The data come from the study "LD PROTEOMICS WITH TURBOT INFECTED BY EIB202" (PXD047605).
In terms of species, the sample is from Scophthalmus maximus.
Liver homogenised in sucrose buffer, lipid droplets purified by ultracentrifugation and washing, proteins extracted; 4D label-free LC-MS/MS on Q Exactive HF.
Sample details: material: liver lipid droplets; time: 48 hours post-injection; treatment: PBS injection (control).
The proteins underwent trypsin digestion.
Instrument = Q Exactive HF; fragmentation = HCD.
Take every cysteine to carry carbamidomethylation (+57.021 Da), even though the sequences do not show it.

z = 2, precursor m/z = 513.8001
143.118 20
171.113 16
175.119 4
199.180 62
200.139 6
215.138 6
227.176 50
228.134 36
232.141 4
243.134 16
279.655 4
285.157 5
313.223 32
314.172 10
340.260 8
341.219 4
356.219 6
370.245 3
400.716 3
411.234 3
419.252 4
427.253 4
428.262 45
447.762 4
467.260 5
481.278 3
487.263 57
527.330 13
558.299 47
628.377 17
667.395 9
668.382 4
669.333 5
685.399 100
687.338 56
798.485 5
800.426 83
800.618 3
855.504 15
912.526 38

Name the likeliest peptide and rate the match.
LLLEAPASGR
Confidence in the match: 0.99

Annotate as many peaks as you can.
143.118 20 ?
171.113 16 ?
175.119 4 y(1)
199.180 62 a(2)
200.139 6 ?
215.138 6 internal LE-CO
227.176 50 b(2)
228.134 36 ?
232.141 4 y(2)
243.134 16 internal LE
279.655 4 y(6) 2+
285.157 5 ?
313.223 32 ?
314.172 10 internal LEA
340.260 8 b(3)
341.219 4 ?
356.219 6 internal LLE
370.245 3 ?
400.716 3 y(8) 2+
411.234 3 ?
419.252 4 ?
427.253 4 internal LLEA
428.262 45 ?
447.762 4 ?
467.260 5 ?
481.278 3 ?
487.263 57 y(5)
527.330 13 ?
558.299 47 y(6)
628.377 17 ?
667.395 9 ?
668.382 4 ?
669.333 5 y(7)-H2O
685.399 100 ?
687.338 56 y(7)
798.485 5 ?
800.426 83 y(8)
800.618 3 ?
855.504 15 ?
912.526 38 ?

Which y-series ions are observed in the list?
y1, y2, y5, y6, y7 and y8.

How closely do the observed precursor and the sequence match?
Against the calculated m/z of 513.8007, the error is -1.3 ppm.

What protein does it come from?
PurE domain-containing protein (PAICS, A0A8D3E2Y4), residues 870 to 879; it is shared, with other genes numbering 2.